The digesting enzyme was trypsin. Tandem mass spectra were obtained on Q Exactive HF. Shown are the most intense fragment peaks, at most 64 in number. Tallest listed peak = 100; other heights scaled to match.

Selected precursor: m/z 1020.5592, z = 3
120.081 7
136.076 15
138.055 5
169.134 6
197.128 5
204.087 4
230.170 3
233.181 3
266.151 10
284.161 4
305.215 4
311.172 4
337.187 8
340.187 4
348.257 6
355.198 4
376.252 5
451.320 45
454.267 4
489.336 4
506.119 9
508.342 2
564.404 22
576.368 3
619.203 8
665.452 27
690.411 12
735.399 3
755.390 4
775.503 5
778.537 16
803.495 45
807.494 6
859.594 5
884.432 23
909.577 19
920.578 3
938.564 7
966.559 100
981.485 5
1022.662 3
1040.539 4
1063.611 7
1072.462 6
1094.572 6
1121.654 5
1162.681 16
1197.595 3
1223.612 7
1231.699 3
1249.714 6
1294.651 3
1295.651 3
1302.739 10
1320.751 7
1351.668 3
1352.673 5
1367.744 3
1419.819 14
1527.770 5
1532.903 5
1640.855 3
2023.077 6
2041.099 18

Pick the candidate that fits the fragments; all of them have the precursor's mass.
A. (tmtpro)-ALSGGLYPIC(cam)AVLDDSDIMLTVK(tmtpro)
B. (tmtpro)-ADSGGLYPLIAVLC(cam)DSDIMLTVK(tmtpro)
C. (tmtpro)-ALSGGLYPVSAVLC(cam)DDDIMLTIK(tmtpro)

Best fit: C

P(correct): 0.99
Annotation:
- y1, 451.320
- y2, 564.404
- y3, 665.452
- y4, 778.537
- y5, 909.577
- y6, 1022.662
- y9, 1367.744
- y10, 1527.770
- y11, 1640.855
- b1, 376.252
- b2, 489.336
- b3, 576.368
- b5, 690.411
- b6, 803.495
- b7, 966.559
- b8, 1063.611
- b9, 1162.681
- b10, 1249.714
- b11, 1320.751
- b12, 1419.819
- b13, 1532.903
- y10-H2O²⁺, 755.390
- b10-H2O, 1231.699
- b11-H2O, 1302.739
- a1, 348.257
- a6, 775.503
- a7, 938.564
- internal PV-CO, 169.134
- internal PV, 197.128
- internal PVS-H2O, 266.151
- internal PVS, 284.161
- internal PVSA, 355.198
- internal PVSAV, 454.267
- internal C(cam)DDD, 506.119
- imm Y, 136.076
- cleaved tag, 305.215